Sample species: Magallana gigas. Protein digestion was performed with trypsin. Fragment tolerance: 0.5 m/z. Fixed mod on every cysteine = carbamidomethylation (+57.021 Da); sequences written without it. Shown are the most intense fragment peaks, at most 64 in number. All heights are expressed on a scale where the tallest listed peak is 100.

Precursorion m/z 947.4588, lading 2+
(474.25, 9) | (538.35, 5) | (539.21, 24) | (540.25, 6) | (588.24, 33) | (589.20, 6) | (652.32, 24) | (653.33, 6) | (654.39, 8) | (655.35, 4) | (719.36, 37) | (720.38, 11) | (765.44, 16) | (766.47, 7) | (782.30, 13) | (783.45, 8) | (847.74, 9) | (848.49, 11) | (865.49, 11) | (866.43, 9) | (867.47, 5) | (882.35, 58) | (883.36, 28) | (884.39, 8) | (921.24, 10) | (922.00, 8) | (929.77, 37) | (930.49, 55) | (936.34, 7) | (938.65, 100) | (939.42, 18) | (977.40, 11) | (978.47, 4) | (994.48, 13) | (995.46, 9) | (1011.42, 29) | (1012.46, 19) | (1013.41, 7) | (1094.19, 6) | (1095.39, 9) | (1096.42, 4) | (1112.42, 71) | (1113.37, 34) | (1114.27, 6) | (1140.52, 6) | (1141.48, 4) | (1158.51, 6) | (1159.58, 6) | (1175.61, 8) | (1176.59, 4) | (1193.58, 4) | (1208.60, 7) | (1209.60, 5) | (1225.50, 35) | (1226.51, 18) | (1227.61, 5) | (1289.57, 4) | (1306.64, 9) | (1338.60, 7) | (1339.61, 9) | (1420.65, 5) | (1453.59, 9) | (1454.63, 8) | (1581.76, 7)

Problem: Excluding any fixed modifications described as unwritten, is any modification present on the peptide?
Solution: None to report.

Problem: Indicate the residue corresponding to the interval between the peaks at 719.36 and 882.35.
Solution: Peak-to-peak difference 162.99; matches tyrosine (Y), residue mass 163.06.

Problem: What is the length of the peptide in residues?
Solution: 16 residues in total.

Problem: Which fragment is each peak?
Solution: 474.25 is y4, 588.24 is y5, 719.36 is y6, 882.35 is y7, 1011.42 is y8, 1112.42 is y9, 1225.50 is y10, 1338.60 is y11, 1453.59 is y12, 1581.76 is y13, 847.74 is y14^2, 782.30 is b7, 1175.61 is b10, 1306.64 is b11, 1420.65 is b12, 1095.39 is y9-NH3, 1208.60 is y10-NH3, 538.35 is b5-H2O, 539.21 is b5-NH3, 652.32 is b6-NH3, 765.44 is b7-NH3, 865.49 is b8-H2O, 994.48 is b9-H2O, 1158.51 is b10-NH3, 1289.57 is b11-NH3, 938.65 is prec-H2O^2, 540.25 is b5-NH3 M+1, 589.20 is y5 M+1, 653.33 is b6-NH3 M+1, 720.38 is y6 M+1, 766.47 is b7-NH3 M+1, 783.45 is b7 M+1, 1096.42 is y9-NH3 M+1, 1113.37 is y9 M+1, 1176.59 is b10 M+1, 1209.60 is y10-NH3 M+1, 1226.51 is y10 M+1, 1454.63 is y12 M+1

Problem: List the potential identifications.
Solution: QALQDLLTEYMNNQGR (very high)